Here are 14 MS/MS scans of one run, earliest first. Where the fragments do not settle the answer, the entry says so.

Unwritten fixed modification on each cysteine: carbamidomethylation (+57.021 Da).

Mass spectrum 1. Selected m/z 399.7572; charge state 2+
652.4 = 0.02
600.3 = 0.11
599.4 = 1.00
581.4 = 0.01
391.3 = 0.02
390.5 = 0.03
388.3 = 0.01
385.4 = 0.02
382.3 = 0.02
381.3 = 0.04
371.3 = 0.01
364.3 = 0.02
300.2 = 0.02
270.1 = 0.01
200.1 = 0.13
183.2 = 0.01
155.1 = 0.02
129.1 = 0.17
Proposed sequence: AKPLLEK, probability 0.98
Elemental formula: C37H67N9O10
Backbone bonds with an ion: 3 of 6
Source protein: Lipoprotein (NWMN_0782, A0A0H3K6X5)
Residues: 49-55
Measured neutral mass: 797.500 Da
Labelled peaks: y1-18 (129.1), b2-17 (183.2), b2 (200.1), y5^2 (300.2), y6^2 (364.3), y5-18 (581.4), y5 (599.4), y5+i (600.3), b6 (652.4)

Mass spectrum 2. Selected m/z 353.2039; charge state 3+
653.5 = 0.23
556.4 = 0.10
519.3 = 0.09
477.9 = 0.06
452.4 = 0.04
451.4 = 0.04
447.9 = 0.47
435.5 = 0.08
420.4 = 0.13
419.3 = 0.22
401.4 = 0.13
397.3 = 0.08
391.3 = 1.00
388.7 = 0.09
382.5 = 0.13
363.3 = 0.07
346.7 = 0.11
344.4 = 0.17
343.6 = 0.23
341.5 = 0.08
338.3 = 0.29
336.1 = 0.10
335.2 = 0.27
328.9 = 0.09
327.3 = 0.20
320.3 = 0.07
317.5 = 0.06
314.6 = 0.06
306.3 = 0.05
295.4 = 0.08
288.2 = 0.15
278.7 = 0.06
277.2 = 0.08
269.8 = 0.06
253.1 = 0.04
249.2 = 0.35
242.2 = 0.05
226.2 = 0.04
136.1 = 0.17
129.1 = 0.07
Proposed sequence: YIKPHMIR, probability 0.99
Elemental formula: C49H80N14O10S
Backbone bonds with an ion: 7 of 7
Source protein: Uroporphyrinogen decarboxylase (hemE, A6QI15)
Residues: 220-227
Measured neutral mass: 1056.590 Da
Labelled peaks: a2 (249.2), b2 (277.2), y4^2 (278.7), y2 (288.2), b7^3 (295.4), b5^2 (320.3), y5^2 (327.3), y6^2 (391.3), y3-18 (401.4), y3 (419.3), y7^2 (447.9), y4 (556.4), y5 (653.5)

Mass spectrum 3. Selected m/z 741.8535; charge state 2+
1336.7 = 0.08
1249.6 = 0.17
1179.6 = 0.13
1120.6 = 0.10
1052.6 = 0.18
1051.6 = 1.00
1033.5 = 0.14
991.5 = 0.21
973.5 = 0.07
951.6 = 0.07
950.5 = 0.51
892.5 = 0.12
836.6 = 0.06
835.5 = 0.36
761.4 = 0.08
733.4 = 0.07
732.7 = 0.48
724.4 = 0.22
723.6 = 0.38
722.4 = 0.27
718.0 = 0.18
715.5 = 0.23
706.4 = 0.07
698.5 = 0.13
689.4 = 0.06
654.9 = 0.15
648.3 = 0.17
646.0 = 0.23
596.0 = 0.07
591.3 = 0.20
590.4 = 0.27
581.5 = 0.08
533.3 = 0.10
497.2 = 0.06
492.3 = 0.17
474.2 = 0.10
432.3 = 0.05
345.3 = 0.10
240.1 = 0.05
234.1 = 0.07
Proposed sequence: SSEKTDLMVEESK, probability 0.99
Elemental formula: C60H103N15O26S
Backbone bonds with an ion: 12 of 12
Source protein: 6-phosphogluconate dehydrogenase, decarboxylating (gnd, Q931R3)
Residues: 34-46
Measured neutral mass: 1481.692 Da
Labelled peaks: y2 (234.1), y3-18 (345.3), b4 (432.3), y4-18 (474.2), y4 (492.3), b5 (533.3), y10-18^2 (581.5), y10^2 (590.4), y5 (591.3), y11-18^2 (646.0), b6 (648.3), y11^2 (654.9), y12-18^2 (689.4), y12^2 (698.5), y6 (722.4), precursor-18^2 (732.7), b7 (761.4), y7 (835.5), y7+i (836.6), b8 (892.5), y8 (950.5), y8+i (951.6), b9-18 (973.5), b9 (991.5), y9-18 (1033.5), y9 (1051.6), y9+i (1052.6), b10 (1120.6), y10 (1179.6), b11 (1249.6), b12 (1336.7)

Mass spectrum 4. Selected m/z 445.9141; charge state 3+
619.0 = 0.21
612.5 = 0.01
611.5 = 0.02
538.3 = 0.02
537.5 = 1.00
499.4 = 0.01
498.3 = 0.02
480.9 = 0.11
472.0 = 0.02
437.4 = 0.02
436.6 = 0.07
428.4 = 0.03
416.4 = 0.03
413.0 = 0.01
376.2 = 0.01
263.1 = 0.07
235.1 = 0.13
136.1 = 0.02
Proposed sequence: VYLENSDLVKR, probability 0.90
Elemental formula: C59H98N16O19
Backbone bonds with an ion: 4 of 10
Source protein: Urease accessory protein UreE (ureE, A6QJD1)
Residues: 25-35
Measured neutral mass: 1334.720 Da
Labelled peaks: immonium Y (136.1), a2 (235.1), b2 (263.1), b3 (376.2), y7^2 (416.4), y8^2 (480.9), y9^2 (537.5), y10^2 (619.0)

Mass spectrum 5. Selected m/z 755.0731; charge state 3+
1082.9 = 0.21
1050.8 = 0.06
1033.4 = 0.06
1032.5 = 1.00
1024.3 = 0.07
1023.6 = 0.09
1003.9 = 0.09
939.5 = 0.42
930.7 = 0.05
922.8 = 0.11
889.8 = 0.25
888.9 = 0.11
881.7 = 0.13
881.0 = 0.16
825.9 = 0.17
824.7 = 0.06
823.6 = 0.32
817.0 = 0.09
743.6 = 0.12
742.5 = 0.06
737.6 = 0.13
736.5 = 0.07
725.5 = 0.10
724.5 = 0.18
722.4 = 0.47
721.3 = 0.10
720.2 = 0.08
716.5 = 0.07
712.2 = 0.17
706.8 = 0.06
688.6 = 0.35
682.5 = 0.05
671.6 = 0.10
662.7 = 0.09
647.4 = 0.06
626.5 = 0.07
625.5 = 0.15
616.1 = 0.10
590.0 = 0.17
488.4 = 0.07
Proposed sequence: VTGEVQQVEDKQVVVHINGGK, probability 0.99
Elemental formula: C97H163N29O33
Backbone bonds with an ion: 15 of 20
Source protein: Small ribosomal subunit protein bS1 (rpsA, Q99U14)
Residues: 19-39
Measured neutral mass: 2262.197 Da
Labelled peaks: y5 (488.4), y11^2 (590.0), y6 (625.5), y6+i (626.5), y12^2 (647.4), b12^2 (671.6), y19^3 (688.6), y13^2 or b13-18^2 (712.2), b13^2 (721.3), y20^3 (722.4), y7 (724.5), y7+i (725.5), b7 (742.5), y8 (823.6), y8+i (824.7), y15^2 (825.9), b16^2 (888.9), y16^2 (889.8), y9 (922.8), y17^2 (939.5), y18^2 (1003.9), y19^2 (1032.5), y10 (1050.8), y20^2 (1082.9)

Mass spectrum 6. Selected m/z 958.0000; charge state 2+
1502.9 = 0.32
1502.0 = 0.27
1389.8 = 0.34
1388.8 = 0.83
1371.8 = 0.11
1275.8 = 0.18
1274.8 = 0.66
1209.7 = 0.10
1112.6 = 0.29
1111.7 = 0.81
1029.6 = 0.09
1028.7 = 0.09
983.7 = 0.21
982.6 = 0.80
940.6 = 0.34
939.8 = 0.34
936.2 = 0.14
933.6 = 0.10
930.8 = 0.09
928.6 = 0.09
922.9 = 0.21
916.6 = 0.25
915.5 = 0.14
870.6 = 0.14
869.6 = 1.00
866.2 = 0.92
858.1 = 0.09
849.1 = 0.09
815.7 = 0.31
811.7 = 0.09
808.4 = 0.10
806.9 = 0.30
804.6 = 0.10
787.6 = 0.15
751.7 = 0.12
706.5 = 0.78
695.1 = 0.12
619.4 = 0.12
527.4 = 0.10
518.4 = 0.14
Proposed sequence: ALTQLNYELYSTGGTKR, probability 0.99
Elemental formula: C84H135N23O28
Backbone bonds with an ion: 12 of 16
Source protein: Bifunctional purine biosynthesis protein PurH (purH, A6QFT1)
Residues: 20-36
Measured neutral mass: 1913.985 Da
Labelled peaks: y5 (518.4), b5 (527.4), y6 (619.4), y12^2 (695.1), y7 (706.5), y13^2 (751.7), b7-17 (787.6), b7 (804.6), y14^2 (815.7), y15^2 (866.2), y8 (869.6), y8+i (870.6), b8-18 (915.5), b8-17 (916.6), y16^2 (922.9), b8 (933.6), y9 (982.6), y9+i (983.7), b9-18 (1028.7), b9-17 (1029.6), y10 (1111.7), y10+i (1112.6), b10 (1209.7), y11 (1274.8), y11+i (1275.8), y12-17 (1371.8), y12 (1388.8), y12+i (1389.8), y13 (1502.0), y13+i (1502.9)

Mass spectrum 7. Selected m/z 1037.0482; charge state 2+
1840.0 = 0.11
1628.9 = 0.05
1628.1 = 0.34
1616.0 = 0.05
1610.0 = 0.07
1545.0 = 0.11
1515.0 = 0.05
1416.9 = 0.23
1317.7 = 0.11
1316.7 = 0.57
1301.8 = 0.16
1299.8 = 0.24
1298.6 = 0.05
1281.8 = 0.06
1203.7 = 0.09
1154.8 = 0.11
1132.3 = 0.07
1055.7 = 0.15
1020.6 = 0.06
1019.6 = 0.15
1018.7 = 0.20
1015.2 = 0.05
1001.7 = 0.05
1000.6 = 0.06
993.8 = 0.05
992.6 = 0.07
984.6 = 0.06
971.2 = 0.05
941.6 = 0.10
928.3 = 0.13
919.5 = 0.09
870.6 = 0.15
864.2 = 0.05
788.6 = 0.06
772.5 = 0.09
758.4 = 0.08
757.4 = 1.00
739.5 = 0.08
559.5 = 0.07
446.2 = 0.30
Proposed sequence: TVQEAKDFVNALPTLPDSK, probability 0.99
Elemental formula: C92H149N23O31
Backbone bonds with an ion: 12 of 18
Source protein: Triosephosphate isomerase (tpiA, A6QF83)
Residues: 15-33
Measured neutral mass: 2072.082 Da
Labelled peaks: y4 (446.2), y5 (559.5), y7-18 (739.5), y7 (757.4), y7+i (758.4), b7 (772.5), y16-18^2 (864.2), y8 (870.6), b8 (919.5), y17-18^2 (928.3), y9 (941.6), b9-18 (1000.6), b9 (1018.7), b9+i (1019.6), y10 (1055.7), y11 (1154.8), b11 (1203.7), b12-18 (1298.6), b12-17 (1299.8), y12 (1301.8), b12 (1316.7), b12+i (1317.7), y13 (1416.9), b14 (1515.0), y14 (1545.0), b15-18 (1610.0), y15 (1616.0), b15 (1628.1), b15+i (1628.9), b17 (1840.0)

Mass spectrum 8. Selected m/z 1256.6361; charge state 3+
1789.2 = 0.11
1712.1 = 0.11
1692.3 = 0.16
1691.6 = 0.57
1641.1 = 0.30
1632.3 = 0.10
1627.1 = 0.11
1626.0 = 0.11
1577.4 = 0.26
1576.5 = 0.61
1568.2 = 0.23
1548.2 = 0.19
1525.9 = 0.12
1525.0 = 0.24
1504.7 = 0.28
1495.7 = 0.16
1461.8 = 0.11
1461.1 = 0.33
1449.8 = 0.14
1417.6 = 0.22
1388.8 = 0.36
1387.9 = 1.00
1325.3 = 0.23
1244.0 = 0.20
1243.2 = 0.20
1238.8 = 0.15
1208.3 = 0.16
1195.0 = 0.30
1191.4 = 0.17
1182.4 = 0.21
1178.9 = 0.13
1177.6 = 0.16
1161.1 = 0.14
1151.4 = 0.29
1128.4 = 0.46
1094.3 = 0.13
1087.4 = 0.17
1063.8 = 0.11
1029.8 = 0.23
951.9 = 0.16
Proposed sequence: GETVTEGSSSNAYAIKDGVIYTHPINNYILNGITR, probability 0.99
Elemental formula: C165H259N45O56
Backbone bonds with an ion: 16 of 34
Source protein: D-alanine aminotransferase (dat, P63511)
Residues: 173-207
Measured neutral mass: 3766.886 Da
Labelled peaks: y18^2 (1029.8), y9 or b21-17^2 (1063.8), y19^2 (1087.4), y30^3 (1094.3), y31^3 (1128.4), y20^2 (1151.4), y32^3 (1161.1), y10 (1177.6), b23^2 (1191.4), y33^3 (1195.0), y22^2 (1243.2), y12 (1387.9), y12+i (1388.8), y25^2 (1417.6), y26^2 (1461.1), y27^2 (1504.7), y13 (1525.0), y13+i (1525.9), b29^2 or y28^2 (1548.2), y29^2 (1576.5), y14 (1626.0), y14+i (1627.1), y30^2 (1641.1), y31^2 (1691.6)

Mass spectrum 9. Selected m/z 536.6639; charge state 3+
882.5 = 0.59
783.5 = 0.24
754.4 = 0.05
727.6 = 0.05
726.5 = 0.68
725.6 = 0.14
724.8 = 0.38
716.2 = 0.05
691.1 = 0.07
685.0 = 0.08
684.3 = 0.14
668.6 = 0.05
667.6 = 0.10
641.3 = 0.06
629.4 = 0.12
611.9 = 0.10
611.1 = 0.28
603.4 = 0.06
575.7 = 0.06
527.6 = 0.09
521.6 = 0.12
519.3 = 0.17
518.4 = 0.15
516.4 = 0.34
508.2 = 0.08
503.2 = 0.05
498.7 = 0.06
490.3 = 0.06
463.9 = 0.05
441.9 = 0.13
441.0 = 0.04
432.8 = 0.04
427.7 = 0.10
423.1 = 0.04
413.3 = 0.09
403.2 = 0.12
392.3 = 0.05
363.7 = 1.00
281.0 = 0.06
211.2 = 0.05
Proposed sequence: LKLAEVEVPIIVER, probability 0.99
Elemental formula: C74H130N18O21
Backbone bonds with an ion: 7 of 13
Source protein: Lipid II isoglutaminyl synthase (glutamine-hydrolyzing) subunit MurT (murT, A0A0H3JUU7)
Residues: 383-396
Measured neutral mass: 1606.970 Da
Labelled peaks: y6^2 (363.7), b7^2 (392.3), y3 (403.2), y7^2 (413.3), b8-18^2 (432.8), b8^2 (441.9), b9^2 (490.3), y4 (516.4), y9-18^2 (518.4), y9^2 (527.6), b11^2 (603.4), y5 (629.4), y12^2 (684.3), y6 (726.5), y6+i (727.6), b7 (783.5), b8 (882.5)

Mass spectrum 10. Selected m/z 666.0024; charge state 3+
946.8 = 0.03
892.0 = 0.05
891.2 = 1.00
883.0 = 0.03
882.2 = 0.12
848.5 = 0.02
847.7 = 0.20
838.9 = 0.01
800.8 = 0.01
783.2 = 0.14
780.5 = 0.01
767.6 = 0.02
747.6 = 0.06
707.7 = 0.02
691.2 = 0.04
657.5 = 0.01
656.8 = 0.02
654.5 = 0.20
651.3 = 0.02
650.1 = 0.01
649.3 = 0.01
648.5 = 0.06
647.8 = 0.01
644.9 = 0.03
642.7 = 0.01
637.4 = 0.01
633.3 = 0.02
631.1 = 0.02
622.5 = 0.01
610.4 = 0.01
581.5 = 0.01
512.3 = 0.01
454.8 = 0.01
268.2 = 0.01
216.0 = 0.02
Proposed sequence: SQSEALDELDKLGFTTNK, probability 0.99
Elemental formula: C85H138N22O33
Backbone bonds with an ion: 6 of 17
Source protein: DNA ligase (ligA, A6QID2)
Residues: 231-248
Measured neutral mass: 1994.985 Da
Labelled peaks: b2 (216.0), y11^2 (633.3), y12^2 (691.2), y13^2 (747.6), y14^2 (783.2), y15^2 (847.7), y16-18^2 (882.2), y16^2 (891.2)

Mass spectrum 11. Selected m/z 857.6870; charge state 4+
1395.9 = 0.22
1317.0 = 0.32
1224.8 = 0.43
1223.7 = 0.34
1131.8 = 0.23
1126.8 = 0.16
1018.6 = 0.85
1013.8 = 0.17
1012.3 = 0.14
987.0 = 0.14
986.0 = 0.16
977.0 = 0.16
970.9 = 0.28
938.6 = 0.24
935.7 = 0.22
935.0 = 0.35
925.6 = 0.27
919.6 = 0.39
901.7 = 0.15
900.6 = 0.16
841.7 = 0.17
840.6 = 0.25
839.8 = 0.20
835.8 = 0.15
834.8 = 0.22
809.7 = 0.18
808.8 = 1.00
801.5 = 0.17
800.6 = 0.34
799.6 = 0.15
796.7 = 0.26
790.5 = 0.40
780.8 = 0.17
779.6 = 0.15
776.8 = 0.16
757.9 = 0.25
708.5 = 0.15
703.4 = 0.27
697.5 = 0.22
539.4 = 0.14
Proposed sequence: DLKDLNLAEEAYLAGLPQVPNNYNIYDHPK, probability 0.60
Measured neutral mass: 3426.719 Da
Labelled peaks: b15^2 (808.8), y16^2 (935.0), y17^2 (970.9)

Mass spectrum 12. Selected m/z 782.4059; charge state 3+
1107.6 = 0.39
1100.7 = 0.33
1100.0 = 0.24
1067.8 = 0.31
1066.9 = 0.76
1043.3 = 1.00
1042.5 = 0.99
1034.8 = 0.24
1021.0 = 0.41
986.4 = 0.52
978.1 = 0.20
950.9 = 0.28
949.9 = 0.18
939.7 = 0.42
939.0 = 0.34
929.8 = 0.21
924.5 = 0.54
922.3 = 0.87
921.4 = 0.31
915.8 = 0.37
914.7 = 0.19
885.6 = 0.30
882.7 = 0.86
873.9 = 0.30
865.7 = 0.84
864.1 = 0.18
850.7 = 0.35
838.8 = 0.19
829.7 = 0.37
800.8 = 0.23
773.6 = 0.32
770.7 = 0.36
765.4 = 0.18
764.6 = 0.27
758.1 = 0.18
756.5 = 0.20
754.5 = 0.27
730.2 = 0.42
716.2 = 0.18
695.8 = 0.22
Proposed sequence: ASFYIYNTKEDVDQLINALK, probability 0.90
Elemental formula: C107H165N25O34
Backbone bonds with an ion: 7 of 19
Source protein: Probable cysteine desulfurase (sufS, A0A0H3K6Y0)
Residues: 387-406
Measured neutral mass: 2344.196 Da
Labelled peaks: y14^2 (800.8), y15^2 (882.7), y8 (914.7), y16^2 (939.0), b16^2 (950.9), y17^2 (1021.0), b19^2 (1100.0)

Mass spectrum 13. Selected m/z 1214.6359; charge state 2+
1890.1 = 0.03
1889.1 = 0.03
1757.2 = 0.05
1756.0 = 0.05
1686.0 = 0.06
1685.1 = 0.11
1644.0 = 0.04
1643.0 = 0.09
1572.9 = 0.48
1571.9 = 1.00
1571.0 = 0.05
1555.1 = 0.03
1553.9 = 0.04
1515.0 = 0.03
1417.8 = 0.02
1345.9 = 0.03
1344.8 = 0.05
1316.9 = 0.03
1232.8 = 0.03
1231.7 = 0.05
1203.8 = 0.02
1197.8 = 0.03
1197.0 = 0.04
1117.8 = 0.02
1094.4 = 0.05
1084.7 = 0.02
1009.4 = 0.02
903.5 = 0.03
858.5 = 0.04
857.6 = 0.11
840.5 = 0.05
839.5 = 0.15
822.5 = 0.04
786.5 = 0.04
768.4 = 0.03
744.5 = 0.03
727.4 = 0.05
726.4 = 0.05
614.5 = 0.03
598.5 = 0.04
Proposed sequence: ETNTQVIAGGLINTIDEVNEAVK, probability 0.90
Elemental formula: C103H174N28O39
Backbone bonds with an ion: 8 of 22
Source protein: Glycerol uptake operon antiterminator regulatory protein (glpP, A0A0H3K8F7)
Residues: 144-166
Measured neutral mass: 2427.257 Da
Labelled peaks: b7-18 (768.4), b7 (786.5), b8-18 (839.5), b8 (857.6), b8+i (858.5), y8 (903.5), b11 (1084.7), y10 (1117.8), y11 (1231.7), y11+i (1232.8), y12 (1344.8), y12+i (1345.9), y14 (1515.0), y15-18 (1553.9), y15-18+i (1555.1), y15 (1571.9), y15+i (1572.9), y16 (1643.0), y16+i (1644.0), y17 (1756.0), y17+i (1757.2)

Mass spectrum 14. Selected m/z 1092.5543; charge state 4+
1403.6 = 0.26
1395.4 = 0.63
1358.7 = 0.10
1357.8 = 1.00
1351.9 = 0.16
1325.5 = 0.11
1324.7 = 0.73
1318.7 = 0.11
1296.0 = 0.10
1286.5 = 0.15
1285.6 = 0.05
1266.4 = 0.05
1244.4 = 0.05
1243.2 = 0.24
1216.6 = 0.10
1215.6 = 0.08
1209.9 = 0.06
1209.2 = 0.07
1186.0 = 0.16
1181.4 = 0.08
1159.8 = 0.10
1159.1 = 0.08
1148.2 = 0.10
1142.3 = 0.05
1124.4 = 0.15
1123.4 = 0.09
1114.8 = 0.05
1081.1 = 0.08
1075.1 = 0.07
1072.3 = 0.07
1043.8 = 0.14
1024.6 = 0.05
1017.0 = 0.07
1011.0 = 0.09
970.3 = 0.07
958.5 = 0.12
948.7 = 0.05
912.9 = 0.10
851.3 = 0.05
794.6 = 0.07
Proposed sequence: GQIVDETALIDALDNKEILACGLDVLANEPIDHTHPLMGR, probability 0.90
Elemental formula: C188H308N52O63S2
Backbone bonds with an ion: 3 of 39
Source protein: D-isomer specific 2-hydroxyacid dehydrogenase (NWMN_0801, A0A0H3KBQ5)
Residues: 238-277
Measured neutral mass: 4366.188 Da
Labelled peaks: y8 (948.7), y20^2 (1123.4), b21^2 (1142.3)

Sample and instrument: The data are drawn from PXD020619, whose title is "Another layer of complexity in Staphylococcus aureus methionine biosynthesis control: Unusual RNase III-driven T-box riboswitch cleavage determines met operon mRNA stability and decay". Species of origin: Staphylococcus aureus subsp. aureus str. Newman. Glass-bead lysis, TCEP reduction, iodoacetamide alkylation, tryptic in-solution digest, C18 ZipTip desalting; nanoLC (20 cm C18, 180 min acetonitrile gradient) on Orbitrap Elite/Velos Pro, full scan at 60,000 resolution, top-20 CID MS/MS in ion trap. The enzyme used for digestion was trypsin. The fragmentation method was CID. The fragment scans are low resolution (about ±0.5 m/z).